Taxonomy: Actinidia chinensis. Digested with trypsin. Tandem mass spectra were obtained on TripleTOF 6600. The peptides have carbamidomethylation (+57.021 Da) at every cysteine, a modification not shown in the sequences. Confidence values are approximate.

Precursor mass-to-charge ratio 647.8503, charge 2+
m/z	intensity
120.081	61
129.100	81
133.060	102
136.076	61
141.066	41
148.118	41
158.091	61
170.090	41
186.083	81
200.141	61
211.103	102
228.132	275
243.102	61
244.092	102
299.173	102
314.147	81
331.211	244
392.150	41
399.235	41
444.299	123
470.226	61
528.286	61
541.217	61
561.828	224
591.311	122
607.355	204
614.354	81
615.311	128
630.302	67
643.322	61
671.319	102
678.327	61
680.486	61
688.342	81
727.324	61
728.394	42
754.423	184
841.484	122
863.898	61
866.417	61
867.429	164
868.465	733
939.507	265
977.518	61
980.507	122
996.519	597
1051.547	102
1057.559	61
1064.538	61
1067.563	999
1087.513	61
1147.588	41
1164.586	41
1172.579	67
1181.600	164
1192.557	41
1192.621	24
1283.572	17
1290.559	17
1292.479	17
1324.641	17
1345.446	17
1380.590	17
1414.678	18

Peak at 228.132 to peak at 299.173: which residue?
Between the peaks lies a gap of 71.041, matching alanine (A), for which the residue mass is 71.037.

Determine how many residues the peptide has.
Peptide length = 12 residues.

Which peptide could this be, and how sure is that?
1. INAGANFYIVGR, 0.99

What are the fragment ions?
| m/z | ion |
|---|---|
| 120.081 | F immonium |
| 136.076 | Y immonium |
| 158.091 | y1-17 |
| 200.141 | a2 |
| 228.132 | b2 |
| 299.173 | b3 |
| 314.147 | int. NAGA |
| 331.211 | y3 |
| 444.299 | y4 |
| 591.311 | y11^2+ |
| 607.355 | y5 |
| 671.319 | b7-17 |
| 688.342 | b7 |
| 754.423 | y6 |
| 868.465 | y7 |
| 939.507 | y8 |
| 996.519 | y9 |
| 1067.563 | y10 |
| 1164.586 | y11-17 |
| 1181.600 | y11 |

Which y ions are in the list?
y3, y4, y5, y6, y7, y8, y9, y10 and y11.

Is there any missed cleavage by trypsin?
Missed sites: 0.